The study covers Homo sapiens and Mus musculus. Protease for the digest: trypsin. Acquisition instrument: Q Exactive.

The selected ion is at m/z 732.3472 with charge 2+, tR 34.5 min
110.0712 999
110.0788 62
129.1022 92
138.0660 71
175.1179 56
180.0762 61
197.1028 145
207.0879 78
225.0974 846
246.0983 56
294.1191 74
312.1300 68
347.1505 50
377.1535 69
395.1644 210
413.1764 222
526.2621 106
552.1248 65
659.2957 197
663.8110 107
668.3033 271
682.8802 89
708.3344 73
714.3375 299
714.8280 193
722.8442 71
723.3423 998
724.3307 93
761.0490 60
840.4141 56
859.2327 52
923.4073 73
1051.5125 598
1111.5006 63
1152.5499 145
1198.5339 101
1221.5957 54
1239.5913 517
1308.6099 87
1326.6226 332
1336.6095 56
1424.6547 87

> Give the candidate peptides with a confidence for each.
{"HSSTPNSSEFSRK": "very high, 99%"}

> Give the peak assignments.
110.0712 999 immonium H
110.0788 62 ?
129.1022 92 y1-18
138.0660 71 ?
175.1179 56 ?
180.0762 61 ?
197.1028 145 a2
207.0879 78 b2-18
225.0974 846 b2
246.0983 56 ?
294.1191 74 b3-18
312.1300 68 b3
347.1505 50 b7-18^2+
377.1535 69 ?
395.1644 210 b4-18
413.1764 222 b4
526.2621 106 y9^2+
552.1248 65 ?
659.2957 197 b12^2+
663.8110 107 y12^2+
668.3033 271 ?
682.8802 89 ?
708.3344 73 ?
714.3375 299 ?
714.8280 193 ?
722.8442 71 ?
723.3423 998 precursor-18^2+
724.3307 93 ?
761.0490 60 ?
840.4141 56 y7
859.2327 52 ?
923.4073 73 ?
1051.5125 598 y9
1111.5006 63 ?
1152.5499 145 y10
1198.5339 101 ?
1221.5957 54 y11-18
1239.5913 517 y11
1308.6099 87 y12-18
1326.6226 332 y12
1336.6095 56 ?
1424.6547 87 ?

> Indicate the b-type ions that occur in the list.
b2, b3, b4 and b12.